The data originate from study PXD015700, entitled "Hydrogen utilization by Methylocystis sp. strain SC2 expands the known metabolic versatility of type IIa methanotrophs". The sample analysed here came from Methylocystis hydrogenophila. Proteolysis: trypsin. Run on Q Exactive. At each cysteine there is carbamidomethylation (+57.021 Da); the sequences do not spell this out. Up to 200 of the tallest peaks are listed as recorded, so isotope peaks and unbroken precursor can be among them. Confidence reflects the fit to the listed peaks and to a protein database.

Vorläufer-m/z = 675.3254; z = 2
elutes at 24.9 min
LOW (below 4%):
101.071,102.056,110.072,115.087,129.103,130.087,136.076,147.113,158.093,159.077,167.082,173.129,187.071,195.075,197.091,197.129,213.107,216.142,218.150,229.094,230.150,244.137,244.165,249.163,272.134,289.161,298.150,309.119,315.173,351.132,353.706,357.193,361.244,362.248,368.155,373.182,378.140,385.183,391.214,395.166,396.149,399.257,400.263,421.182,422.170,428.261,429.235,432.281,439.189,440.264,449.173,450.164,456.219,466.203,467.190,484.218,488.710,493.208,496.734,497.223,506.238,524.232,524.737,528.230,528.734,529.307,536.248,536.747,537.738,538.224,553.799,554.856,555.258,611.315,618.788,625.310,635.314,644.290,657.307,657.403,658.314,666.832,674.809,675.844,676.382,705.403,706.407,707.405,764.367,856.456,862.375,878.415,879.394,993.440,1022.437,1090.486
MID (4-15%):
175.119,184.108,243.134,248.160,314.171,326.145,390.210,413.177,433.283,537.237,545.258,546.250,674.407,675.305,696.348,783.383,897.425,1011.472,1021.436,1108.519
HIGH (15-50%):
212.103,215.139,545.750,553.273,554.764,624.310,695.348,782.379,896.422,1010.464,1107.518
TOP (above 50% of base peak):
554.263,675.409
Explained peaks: 175.119: y1 +R, 289.161: y2 +N, 390.210: y3 +T, 553.273: y4 +Y, 624.310: y5 +A, 695.348: y6 +A, 782.379: y7 +S, 896.422: y8 +N, 1010.464: y9 +N, 1107.518: y10 +P, 554.263: y10 2+, 618.788: y11 2+ +E, 243.134: b2 +LE, 158.093: y1-NH3, 272.134: y2-NH3, 373.182: y3-NH3, 536.248: y4-NH3, 764.367: y7-H2O, 878.415: y8-H2O, 879.394: y8-NH3, 993.440: y9-NH3, 496.734: y9-H2O 2+, 497.223: y9-NH3 2+, 1090.486: y10-NH3, 545.258: y10-H2O 2+, 545.750: y10-NH3 2+, 215.139: a2, 159.077: SA internal, 184.108: PN-CO internal, 212.103: PN internal, 229.094: NN internal, 326.145: PNN internal, 413.177: PNNS internal, 484.218: PNNSA internal, 102.056: imm(E), 136.076: imm(Y), 213.107: PN internal 13C, 216.142: a2 13C, 244.137: b2 13C, 391.214: y3 13C, 546.250: y10-NH3 2+ 13C, 554.764: y10 2+ 13C, 625.310: y5 13C, 696.348: y6 13C, 783.383: y7 13C, 897.425: y8 13C, 1011.472: y9 13C, 1108.519: y10 13C
Candidates:
1. LEPNNSAAYTNR | 99%
Modified residues: none
Chemical formula: C56H88N18O21
Precursor mass error: -0.7 ppm
Explained intensity: 71%
Backbone bonds with an ion: 11 of 11
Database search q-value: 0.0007
Measured neutral mass: 1348.636 Da
Order taken from the database: none